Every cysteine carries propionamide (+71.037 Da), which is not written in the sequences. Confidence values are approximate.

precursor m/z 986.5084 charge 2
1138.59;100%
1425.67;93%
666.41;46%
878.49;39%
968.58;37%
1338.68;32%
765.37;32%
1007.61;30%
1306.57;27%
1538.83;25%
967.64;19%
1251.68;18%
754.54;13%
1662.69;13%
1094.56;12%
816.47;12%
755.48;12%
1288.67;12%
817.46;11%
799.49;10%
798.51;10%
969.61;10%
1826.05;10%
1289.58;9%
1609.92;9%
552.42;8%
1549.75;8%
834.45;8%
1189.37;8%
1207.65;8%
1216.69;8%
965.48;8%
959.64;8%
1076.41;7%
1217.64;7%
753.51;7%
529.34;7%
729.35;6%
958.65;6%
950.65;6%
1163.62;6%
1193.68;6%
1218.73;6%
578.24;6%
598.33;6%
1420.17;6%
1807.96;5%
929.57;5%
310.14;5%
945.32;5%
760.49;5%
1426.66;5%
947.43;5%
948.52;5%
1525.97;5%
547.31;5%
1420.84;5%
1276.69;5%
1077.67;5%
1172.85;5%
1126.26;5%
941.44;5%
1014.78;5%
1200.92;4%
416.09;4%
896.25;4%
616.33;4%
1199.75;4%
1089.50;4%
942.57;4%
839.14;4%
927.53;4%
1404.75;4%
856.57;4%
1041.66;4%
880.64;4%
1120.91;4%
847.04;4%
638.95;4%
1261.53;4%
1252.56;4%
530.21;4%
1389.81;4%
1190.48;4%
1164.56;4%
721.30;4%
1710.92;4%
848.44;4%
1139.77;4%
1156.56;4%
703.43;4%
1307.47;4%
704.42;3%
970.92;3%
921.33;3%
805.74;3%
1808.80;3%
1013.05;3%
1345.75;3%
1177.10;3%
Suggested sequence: FNTAISSIMELVNELYK
Probability: 0.99
Runners-up: -
Chemical formula: C89H142N20O28S
Calculated monoisotopic mass: 1971.0023 Da
Mass error: -0.0 ppm
Matched intensity: 63%
Measured neutral mass: 1971.002 Da
Peaks accounted for: 310.14: y2; 416.09: b4-H2O; 529.34: b5-H2O; 547.31: b5; 552.42: y4; 616.33: b6-H2O; 666.41: y5; 703.43: b7-H2O; 721.30: b7; 765.37: y6; 816.47: b8-H2O; 834.45: b8; 878.49: y7; 947.43: b9-H2O; 948.52: b9-NH3; 965.48: b9; 1007.61: y8; 1076.41: b10-H2O; 1094.56: b10; 1138.59: y9; 1139.77: y9+i; 1207.65: b11; 1251.68: y10; 1252.56: y10+i; 1288.67: b12-H2O; 1289.58: b12-H2O+i; 1306.57: b12; 1307.47: b12+i; 1338.68: y11; 1420.84: b13; 1425.67: y12; 1426.66: y12+i; 1538.83: y13; 1549.75: b14; 1609.92: y14; 1662.69: b15; 1710.92: y15; 1826.05: b16

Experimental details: Sample details: run type: fraction series; organism: Methanosaeta and Candidatus Velamenicoccus archaeovorus (enrichment culture); material: cells; medium: methanogenic medium with limonene as carbon source; extract: 10 000 S pellet (10kS cells); fraction: gel slice 04. The protease here was trypsin. Instrument: LTQ Orbitrap Velos; fragmentation: CID. Fragment masses are of low resolution, good to about 0.5 m/z.